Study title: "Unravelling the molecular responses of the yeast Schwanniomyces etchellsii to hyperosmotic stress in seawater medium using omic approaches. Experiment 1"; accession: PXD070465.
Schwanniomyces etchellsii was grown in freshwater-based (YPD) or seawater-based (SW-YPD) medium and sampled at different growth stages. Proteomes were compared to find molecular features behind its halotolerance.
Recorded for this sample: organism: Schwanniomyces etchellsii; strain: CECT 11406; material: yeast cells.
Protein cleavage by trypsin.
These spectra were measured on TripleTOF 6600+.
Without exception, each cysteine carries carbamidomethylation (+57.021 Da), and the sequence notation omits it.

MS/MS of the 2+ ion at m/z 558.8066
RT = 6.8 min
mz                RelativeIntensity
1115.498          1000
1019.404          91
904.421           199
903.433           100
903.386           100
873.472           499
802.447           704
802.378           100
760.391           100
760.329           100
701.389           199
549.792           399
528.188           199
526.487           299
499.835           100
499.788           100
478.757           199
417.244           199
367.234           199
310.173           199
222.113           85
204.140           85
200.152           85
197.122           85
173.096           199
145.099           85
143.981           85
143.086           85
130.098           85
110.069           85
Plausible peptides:
* AATATANVVGGGK (highly likely)
Modifications: none
Bond coverage: 4 of 12
Neutral mass: 1115.599 Da
Labelled peaks: y9 802.45 | y10 873.47 | prec-H2O++ 549.79 | y5 417.24 | y11-H2O++ 478.76 | y8 701.39